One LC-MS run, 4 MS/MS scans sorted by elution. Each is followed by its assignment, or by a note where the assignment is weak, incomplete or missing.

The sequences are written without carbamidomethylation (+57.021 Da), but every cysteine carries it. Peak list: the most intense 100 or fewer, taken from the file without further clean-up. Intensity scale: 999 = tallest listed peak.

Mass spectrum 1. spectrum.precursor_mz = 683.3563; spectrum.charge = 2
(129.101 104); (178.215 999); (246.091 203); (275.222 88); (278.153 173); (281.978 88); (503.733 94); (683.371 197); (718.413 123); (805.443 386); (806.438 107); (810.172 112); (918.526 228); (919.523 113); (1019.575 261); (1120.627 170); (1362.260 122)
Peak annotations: y1-H2O at 129.101, b2 at 246.091, y5 at 718.413, y6 at 805.443, y7 at 918.526, y7 isotope at 919.523, y8 at 1019.575, y9 at 1120.627
Candidate: MNTTLSSLK[GG]EK
Probability correct: 85%
Other candidates: MNTTLSSLKEK[GG] [10%]
These differ only in where the modification sits.
Molecular formula: C56H100N16O21S; Monoisotopic mass: 1364.6970 Da; Bonds covered: 5 of 10; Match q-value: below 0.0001; Protein: Cytosolic phospholipase A2 (PLA2G4A, P47712); Protein's organism: Homo sapiens; Order taken from the database: M1-N2, S7-K11

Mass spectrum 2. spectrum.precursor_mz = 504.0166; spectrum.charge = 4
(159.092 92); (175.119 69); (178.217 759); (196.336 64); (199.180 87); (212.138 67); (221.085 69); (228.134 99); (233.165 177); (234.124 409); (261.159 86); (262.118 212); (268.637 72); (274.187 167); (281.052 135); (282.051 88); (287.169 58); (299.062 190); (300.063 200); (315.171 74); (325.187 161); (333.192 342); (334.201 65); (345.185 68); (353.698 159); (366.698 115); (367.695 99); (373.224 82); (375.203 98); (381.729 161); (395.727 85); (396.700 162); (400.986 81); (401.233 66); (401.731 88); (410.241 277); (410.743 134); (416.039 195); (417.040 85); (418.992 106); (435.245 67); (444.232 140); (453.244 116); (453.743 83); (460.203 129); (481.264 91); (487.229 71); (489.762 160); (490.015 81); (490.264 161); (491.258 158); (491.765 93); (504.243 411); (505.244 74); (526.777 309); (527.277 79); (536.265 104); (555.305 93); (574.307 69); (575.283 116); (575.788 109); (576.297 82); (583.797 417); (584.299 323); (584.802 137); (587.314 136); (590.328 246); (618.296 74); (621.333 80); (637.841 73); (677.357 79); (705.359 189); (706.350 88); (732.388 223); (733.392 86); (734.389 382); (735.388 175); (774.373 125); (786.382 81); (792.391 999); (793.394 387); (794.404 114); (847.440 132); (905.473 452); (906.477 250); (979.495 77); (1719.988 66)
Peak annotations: Imm-W at 159.092, b2-H2O at 212.138, b3-NH3^2 at 228.134, internal-FI-CO at 233.165, internal-NF-CO at 234.124, internal-FI at 261.159, internal-NF at 262.118, y2 at 333.192, b5^2 at 367.695, internal-FIN at 375.203, y6^2 at 396.700, y3-H2O at 444.232, y7^2 at 453.244, y7^2 isotope at 453.743, internal-SDKE at 460.203, b7^2 at 481.264, internal-K[GG]DF at 505.244, y8^2 at 526.777, y8^2 isotope at 527.277, y9-NH3^2 at 575.283, y9-NH3^2 isotope at 575.788, y9^2 at 583.797, y9^2 isotope at 584.299, y9^2 2nd isotope at 584.802, b4 at 587.314, y4 at 590.328, y5 at 705.359, b5 at 734.389, b5 isotope at 735.388, y6-H2O at 774.373, y6 at 792.391, y6 isotope at 793.394, y6 2nd isotope at 794.404, y7 at 905.473, y7 isotope at 906.477
Candidate: TKK[GG]DFINFISDKEWK
Probability correct: 60%
Other candidates: TK[GG]KDFINFISDKEWK [35%]
These differ only in where the modification sits.
Protein: Thioredoxin-related transmembrane protein 1 (TMX1, Q9H3N1); Protein's organism: Homo sapiens

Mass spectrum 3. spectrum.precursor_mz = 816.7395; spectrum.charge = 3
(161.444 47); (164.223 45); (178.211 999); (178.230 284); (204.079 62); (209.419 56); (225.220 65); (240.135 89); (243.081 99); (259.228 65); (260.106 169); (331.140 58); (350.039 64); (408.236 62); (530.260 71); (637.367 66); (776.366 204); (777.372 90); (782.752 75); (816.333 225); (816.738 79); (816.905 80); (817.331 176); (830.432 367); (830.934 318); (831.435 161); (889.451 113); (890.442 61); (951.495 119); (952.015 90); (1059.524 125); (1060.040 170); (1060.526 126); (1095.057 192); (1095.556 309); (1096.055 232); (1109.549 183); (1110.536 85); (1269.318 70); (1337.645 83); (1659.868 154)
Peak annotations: b2 at 260.106, b3 at 331.140, y5 at 776.366, y5 isotope at 777.372, precursor^3 at 816.738, y13^2 at 830.432, y13^2 isotope at 830.934, y13^2 2nd isotope at 831.435, y6 at 889.451, y14^2 at 951.495, y16^2 at 1059.524, y17^2 at 1095.057, y17^2 isotope at 1095.556, y17^2 2nd isotope at 1096.055, y8 at 1109.549, y10 at 1337.645, y13 at 1659.868
Candidate: VCASEK[GG]PPKDLGYIYFYQR
Probability correct: 90%
Other candidates: n/a
Molecular formula: C112H166N28O32S; Monoisotopic mass: 2447.1944 Da; Bonds covered: 8 of 18; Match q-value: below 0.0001; Protein: Ubiquitin carboxyl-terminal hydrolase 5 (USP5, P45974); Protein's organism: Homo sapiens; Order taken from the database: V1-C2, S4-E5, P7-K9, D10-L11, G12-Y13, Y15-R19

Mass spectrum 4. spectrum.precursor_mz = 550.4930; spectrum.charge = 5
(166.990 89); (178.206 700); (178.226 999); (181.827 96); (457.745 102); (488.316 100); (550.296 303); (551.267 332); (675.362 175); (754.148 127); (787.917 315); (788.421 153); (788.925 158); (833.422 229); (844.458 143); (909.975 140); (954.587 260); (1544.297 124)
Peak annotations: y8-H2O^2 at 457.745, y4 at 488.316, b10^2 at 675.362, b13^2 at 787.917, b13^2 isotope at 788.421, b13^2 2nd isotope at 788.925, y7 at 833.422, b14^2 at 844.458
Candidate: ISFHLK[GG]HPQFPAGLEVTDEVLEK
Probability correct: 60%
Other candidates: n/a

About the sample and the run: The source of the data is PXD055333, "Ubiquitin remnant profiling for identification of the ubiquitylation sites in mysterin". Organism(s): Homo sapiens. Sample details: strain: HEK293T; material: cells; genotype: mysterin RING finger and RZ finger mutant (H4014N/H4509A) overexpression; extract: K-ε-GG ubiquitin remnant peptide enrichment. The protein sample was treated with trypsin for digestion. Instrument = Orbitrap Fusion Lumos; fragmentation = HCD.